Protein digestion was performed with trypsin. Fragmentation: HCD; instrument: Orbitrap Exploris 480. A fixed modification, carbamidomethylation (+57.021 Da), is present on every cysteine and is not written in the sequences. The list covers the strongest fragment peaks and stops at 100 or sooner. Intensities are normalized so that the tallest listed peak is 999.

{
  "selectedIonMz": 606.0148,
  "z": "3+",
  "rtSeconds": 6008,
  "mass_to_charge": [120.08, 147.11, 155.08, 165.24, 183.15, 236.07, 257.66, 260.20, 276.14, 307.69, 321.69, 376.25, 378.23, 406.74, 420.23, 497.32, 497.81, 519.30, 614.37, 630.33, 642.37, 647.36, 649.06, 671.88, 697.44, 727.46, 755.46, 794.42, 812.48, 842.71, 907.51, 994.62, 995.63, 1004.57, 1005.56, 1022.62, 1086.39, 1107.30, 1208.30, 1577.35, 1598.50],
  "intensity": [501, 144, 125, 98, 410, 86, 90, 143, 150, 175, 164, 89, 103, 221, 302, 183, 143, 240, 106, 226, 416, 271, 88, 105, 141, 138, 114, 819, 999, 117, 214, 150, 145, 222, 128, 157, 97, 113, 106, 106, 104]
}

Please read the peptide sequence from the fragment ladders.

Neutral mass 1815.023 Da (precursor m/z 606.0148, 3+).

Stepping through the y ions from the C-terminus, beginning from water plus a proton (19.018):
y1 147.11: +128.09 = K
y2 260.20: +113.09 = L/I
y3 420.23: +160.03 = C(+57.02)
y4 519.30: +99.07 = V
y5 647.36: +128.06 = Q
y6 794.42: +147.06 = F
y7 907.51: +113.09 = L/I
y8 1004.57: +97.06 = P
The gap from the last y ion to the whole peptide (MH+) is 811.46, which corresponds to an unresolved gap

b ions: N-terminus first, starting mass one proton (1.007):
b 642.37: +641.36 = an unresolved gap
b 755.46: +113.09 = L/I
b 812.48: +57.02 = G
b 1022.62: +210.14 = maybe L/I + P; order not shown

Reading, N- to C-terminus: <gap 641.36>LGPLFQVCLK (unresolved stretches are given as masses). I and L are not distinguished.

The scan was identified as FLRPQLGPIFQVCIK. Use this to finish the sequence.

641.36: FLRPQ, 641.365 by calculation
Peptide mass: 1815.023 Da (calculated).

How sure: high
Fragment ions:
- imm. F, 120.08
- y1, 147.11
- GP internal, 155.08
- b4^2, 257.66
- y2, 260.20
- FQ internal, 276.14
- b5^2, 321.69
- b6^2, 378.23
- b7^2, 406.74
- y3, 420.23
- y4, 519.30
- y5-NH3, 630.33
- b5, 642.37
- y5, 647.36
- a6, 727.46
- b6, 755.46
- y6, 794.42
- b7, 812.48
- y7, 907.51
- a9, 994.62
- y8, 1004.57
- b9, 1022.62